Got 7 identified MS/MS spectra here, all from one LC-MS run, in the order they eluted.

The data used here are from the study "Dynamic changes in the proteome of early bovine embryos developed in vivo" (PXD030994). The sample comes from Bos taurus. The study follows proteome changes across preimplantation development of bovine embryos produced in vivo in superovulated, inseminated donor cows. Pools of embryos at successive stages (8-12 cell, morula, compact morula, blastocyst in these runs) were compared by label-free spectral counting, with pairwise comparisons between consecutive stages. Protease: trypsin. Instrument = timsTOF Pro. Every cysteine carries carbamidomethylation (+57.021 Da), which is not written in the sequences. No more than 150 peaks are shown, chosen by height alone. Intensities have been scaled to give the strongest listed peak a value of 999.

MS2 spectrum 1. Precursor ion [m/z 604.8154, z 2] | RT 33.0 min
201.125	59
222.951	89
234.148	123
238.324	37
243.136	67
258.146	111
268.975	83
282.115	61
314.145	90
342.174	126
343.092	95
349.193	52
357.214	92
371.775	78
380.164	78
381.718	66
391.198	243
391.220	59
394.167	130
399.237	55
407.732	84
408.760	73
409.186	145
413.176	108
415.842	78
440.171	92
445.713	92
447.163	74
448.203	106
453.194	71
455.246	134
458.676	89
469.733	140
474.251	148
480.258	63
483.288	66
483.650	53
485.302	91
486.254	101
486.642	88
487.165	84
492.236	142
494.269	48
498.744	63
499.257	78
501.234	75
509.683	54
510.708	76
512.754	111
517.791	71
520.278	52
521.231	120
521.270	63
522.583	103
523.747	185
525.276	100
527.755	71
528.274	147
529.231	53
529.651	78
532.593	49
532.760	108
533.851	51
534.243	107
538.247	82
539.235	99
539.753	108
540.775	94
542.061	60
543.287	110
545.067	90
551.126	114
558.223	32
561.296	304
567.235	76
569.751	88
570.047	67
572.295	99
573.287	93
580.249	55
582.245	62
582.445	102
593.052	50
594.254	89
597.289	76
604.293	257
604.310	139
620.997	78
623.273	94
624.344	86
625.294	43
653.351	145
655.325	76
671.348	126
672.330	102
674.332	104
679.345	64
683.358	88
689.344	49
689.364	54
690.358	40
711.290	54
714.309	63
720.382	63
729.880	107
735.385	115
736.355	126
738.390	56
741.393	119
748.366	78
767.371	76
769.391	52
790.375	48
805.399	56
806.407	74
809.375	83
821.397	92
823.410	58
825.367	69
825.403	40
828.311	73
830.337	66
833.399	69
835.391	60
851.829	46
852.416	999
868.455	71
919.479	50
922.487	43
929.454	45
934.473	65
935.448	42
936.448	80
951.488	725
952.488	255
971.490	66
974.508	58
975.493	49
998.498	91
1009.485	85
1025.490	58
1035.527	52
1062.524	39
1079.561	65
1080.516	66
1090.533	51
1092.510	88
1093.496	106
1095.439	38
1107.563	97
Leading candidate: TGVVYQIEGSR
Probability correct: 90%
Assignments: 852.416 y7, 951.488 y8, 561.296 y5, 952.488 y8 iso1, 391.198 int(VYQ), 671.348 y6-H2O, 258.146 b3, 543.287 y5-H2O, 672.330 y6-NH3, 1107.563 y10, 357.214 b4, 934.473 y8-NH3, 835.391 y7-NH3, 689.364 y6, 520.278 b5, 1090.533 y10-NH3, 929.454 b9-H2O

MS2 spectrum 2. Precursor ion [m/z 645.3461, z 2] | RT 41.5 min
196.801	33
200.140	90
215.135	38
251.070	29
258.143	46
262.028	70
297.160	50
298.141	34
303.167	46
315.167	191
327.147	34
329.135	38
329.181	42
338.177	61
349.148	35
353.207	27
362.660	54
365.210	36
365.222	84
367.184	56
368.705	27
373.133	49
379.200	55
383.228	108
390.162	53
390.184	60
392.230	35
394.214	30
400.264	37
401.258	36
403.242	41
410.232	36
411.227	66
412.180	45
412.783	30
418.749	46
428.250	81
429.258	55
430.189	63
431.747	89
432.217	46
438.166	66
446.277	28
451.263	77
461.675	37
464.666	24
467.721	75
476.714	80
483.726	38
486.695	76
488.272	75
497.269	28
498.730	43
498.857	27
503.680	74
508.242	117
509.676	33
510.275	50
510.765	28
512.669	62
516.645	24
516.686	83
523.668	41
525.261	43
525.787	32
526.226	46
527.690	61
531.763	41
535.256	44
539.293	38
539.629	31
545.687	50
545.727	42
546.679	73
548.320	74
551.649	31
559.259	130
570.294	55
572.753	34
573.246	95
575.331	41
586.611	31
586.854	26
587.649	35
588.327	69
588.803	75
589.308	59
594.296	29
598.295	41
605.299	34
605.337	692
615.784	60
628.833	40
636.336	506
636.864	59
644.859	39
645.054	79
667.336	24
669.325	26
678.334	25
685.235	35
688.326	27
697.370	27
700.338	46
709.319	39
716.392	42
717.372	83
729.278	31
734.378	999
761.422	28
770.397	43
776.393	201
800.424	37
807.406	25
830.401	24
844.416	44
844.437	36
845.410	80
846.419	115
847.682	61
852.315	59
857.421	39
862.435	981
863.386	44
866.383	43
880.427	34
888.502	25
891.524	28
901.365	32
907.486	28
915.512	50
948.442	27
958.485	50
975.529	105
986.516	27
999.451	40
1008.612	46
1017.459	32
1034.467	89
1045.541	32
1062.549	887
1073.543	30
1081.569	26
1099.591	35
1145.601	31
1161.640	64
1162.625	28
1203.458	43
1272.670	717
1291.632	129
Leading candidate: QVSIQEGPLYR
Probability correct: 99%
Assignments: 734.378 y6, 862.435 y7, 1062.549 y9, 605.337 y5, 636.336 prec-H2O 2+, 315.167 b3, 975.529 y8, 200.140 a2, 428.250 b4, 845.410 y7-NH3, 451.263 y3, 488.272 y8 2+, 548.320 y4, 411.227 b4-NH3, 1161.640 y10, 338.177 y2, 297.160 b3-H2O, 958.485 y8-NH3, 303.167 y5 2+, 412.180 int(QEGP), 329.181 int(SIQ), 539.293 b5-NH3, 844.437 y7-H2O, 410.232 b4-H2O, 298.141 b3-NH3, 1045.541 y9-NH3, 667.336 b6-H2O

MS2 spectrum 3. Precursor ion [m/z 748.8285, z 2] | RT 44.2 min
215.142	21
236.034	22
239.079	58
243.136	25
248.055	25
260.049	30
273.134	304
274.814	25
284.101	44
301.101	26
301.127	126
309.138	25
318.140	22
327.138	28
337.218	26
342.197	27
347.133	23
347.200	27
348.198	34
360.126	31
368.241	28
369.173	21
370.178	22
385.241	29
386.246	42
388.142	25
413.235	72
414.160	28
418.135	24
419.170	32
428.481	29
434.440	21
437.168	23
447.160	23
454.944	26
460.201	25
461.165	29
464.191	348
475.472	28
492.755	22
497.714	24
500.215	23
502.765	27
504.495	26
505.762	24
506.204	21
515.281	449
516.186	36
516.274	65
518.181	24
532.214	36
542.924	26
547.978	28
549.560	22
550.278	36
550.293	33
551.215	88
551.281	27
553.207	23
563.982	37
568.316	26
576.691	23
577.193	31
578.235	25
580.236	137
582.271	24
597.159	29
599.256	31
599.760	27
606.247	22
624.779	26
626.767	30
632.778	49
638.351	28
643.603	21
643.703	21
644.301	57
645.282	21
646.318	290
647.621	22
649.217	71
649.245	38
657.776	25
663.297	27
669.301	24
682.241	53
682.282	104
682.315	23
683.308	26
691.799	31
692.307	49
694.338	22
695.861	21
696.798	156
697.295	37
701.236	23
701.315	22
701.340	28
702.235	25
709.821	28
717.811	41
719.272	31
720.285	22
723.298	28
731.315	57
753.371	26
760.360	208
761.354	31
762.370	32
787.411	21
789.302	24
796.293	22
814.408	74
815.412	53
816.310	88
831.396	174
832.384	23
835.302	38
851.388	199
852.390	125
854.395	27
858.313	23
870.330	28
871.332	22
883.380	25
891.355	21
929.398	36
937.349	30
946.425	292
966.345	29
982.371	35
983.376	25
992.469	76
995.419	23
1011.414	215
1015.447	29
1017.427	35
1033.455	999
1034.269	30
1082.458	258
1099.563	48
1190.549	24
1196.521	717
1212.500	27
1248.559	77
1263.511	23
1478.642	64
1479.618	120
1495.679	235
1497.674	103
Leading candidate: NWYSDANMPAEAK
Probability correct: 99%
Assignments: 1033.455 y10, 1196.521 y11, 515.281 y5, 464.191 b3, 273.134 a2, 946.425 y9, 646.318 y6, 760.360 y7, 831.396 y8, 301.127 b2, 551.215 b4, 649.217 b5-NH3, 284.101 b2-NH3, 929.398 y9-NH3, 982.371 b8, 719.272 b6-H2O, 691.799 y12 2+, 1015.447 y10-H2O, 388.142 int(SDAN), 983.376 b8 iso1, 447.160 b3-NH3, 369.173 int(PAEA)

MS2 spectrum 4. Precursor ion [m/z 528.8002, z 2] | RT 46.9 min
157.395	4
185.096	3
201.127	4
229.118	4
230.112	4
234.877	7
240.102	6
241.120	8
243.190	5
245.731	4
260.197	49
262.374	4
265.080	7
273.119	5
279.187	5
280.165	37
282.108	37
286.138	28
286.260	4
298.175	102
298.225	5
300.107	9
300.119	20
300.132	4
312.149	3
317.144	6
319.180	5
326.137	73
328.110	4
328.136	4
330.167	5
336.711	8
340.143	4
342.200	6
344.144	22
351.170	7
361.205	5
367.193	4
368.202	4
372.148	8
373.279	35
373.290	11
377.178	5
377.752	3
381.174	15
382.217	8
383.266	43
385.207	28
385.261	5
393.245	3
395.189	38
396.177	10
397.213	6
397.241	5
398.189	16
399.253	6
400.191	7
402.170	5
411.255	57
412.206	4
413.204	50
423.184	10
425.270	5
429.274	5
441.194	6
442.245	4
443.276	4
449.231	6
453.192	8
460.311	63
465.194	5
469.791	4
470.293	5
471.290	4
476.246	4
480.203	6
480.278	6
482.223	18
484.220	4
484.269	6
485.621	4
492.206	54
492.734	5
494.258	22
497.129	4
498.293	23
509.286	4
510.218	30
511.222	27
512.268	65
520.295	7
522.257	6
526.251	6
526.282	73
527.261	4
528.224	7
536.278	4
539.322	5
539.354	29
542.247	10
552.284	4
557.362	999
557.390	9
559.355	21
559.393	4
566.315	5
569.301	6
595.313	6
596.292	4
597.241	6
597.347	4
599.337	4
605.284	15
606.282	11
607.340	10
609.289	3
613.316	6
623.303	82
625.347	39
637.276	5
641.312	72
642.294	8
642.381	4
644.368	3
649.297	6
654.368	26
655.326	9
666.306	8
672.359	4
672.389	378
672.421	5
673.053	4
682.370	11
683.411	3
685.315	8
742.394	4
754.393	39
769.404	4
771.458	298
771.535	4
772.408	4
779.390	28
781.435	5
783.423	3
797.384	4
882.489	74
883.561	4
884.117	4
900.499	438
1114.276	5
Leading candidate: GVEVDPSLIK
Probability correct: 99%
Assignments: 557.362 y5, 900.499 y8, 672.389 y6, 771.458 y7, 298.175 int(PSL), 882.489 y8-H2O, 460.311 y4, 411.255 int(PSLI), 413.204 int(DPSL), 260.197 y2, 280.165 int(PSL-H2O), 282.108 int(DPS-H2O), 373.279 y3, 539.354 y5-H2O, 385.207 b4, 779.390 b8-H2O, 286.138 b3, 344.144 int(EVD), 300.119 int(DPS), 482.223 b5-H2O, 666.306 b7-H2O, 441.194 int(EVDP), 279.187 y5 2+, 367.193 b4-H2O, 229.118 int(VE)

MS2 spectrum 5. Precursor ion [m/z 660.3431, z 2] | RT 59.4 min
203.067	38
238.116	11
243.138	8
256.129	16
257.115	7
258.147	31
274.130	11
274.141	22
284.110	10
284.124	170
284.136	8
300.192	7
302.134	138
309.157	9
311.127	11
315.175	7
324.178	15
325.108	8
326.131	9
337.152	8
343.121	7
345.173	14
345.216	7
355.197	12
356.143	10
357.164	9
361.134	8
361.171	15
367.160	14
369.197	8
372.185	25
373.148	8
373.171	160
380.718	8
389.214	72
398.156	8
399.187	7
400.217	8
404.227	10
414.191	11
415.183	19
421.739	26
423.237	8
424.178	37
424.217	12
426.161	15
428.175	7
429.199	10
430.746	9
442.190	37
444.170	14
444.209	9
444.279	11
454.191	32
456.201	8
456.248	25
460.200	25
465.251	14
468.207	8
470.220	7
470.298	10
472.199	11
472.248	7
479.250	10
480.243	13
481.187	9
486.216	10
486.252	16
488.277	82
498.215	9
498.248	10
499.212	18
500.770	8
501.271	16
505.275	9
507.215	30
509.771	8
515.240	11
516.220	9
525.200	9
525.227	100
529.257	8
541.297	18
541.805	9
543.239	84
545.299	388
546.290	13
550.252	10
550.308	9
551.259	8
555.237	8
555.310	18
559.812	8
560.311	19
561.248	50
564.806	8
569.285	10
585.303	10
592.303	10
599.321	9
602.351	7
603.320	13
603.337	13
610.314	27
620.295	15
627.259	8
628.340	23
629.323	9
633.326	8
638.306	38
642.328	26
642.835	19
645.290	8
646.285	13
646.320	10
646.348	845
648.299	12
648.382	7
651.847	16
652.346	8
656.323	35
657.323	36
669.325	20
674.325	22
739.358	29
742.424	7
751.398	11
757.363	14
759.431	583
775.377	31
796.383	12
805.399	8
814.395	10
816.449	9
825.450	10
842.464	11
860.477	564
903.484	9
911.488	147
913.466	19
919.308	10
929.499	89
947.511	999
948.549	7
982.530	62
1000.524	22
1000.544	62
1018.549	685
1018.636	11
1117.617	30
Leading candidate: DSVASTITGVVDR
Probability correct: 99%
Assignments: 947.511 y9, 646.348 y6, 1018.549 y10, 759.431 y7, 860.477 y8, 545.299 y5, 284.124 b3-H2O, 373.171 b4, 302.134 b3, 929.499 y9-H2O, 543.239 b6-H2O, 488.277 y4, 389.214 y3, 1000.544 y10-H2O, 561.248 b6, 203.067 b2, 442.190 b5-H2O, 656.323 b7-H2O, 775.377 b8, 1117.617 y11, 421.739 y8-H2O 2+, 372.185 y3-NH3, 460.200 b5, 628.340 y6-H2O, 674.325 b7, 274.141 a3, 913.466 b10-H2O, 501.271 y10-NH3 2+, 757.363 b8-H2O, 345.173 a4, 465.251 y9-H2O 2+, 842.464 y8-H2O, 814.395 b9-H2O, 550.308 y11-H2O 2+, 430.746 y8 2+, 629.323 y6-NH3, 509.771 y10 2+, 500.770 y10-H2O 2+

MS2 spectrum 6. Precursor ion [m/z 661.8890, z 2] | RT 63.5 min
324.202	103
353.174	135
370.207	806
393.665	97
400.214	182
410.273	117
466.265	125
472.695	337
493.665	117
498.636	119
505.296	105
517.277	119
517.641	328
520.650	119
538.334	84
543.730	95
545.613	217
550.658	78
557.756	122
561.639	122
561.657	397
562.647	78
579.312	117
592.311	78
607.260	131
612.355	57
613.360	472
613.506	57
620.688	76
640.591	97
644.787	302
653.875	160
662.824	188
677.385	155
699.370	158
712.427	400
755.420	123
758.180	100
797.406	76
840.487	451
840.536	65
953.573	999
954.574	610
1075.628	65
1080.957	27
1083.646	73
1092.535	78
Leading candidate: LQQIQVPVLER
Probability correct: 90%
Assignments: 953.573 y8, 370.207 b3, 954.574 y8 iso1, 613.360 y5, 840.487 y7, 712.427 y6, 400.214 y3-NH3, 353.174 b3-NH3, 466.265 b4-NH3

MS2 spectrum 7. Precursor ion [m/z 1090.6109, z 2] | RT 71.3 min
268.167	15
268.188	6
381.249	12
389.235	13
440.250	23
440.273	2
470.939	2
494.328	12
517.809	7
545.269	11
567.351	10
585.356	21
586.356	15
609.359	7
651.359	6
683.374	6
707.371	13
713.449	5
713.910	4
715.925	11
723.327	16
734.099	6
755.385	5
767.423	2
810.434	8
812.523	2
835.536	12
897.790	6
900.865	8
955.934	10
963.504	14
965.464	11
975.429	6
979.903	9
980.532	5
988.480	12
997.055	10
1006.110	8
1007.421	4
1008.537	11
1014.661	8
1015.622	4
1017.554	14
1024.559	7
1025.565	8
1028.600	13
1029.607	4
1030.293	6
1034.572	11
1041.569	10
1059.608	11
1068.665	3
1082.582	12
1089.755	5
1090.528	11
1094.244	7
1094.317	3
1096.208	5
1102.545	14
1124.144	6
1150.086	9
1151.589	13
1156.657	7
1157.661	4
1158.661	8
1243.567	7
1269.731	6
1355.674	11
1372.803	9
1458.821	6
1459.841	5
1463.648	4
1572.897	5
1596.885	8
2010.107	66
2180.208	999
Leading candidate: IGPILDNSTLQSEVKPVLEK
Probability correct: 90%
Assignments: 2180.208 prec, 2010.107 y18, 585.356 y5, 586.356 y5 iso1, 268.167 b3, 1017.554 b19 2+, 1028.600 y9, 389.235 y3, 381.249 b4, 494.328 b5, 1008.537 b19-H2O 2+, 997.055 y18-NH3 2+, 567.351 y5-H2O, 810.434 b8, 1025.565 y19-NH3 2+, 1156.657 y10, 609.359 b6, 1024.559 b10, 1269.731 y11, 713.449 y6, 1029.607 y9 iso1, 1157.661 y10 iso1, 812.523 y7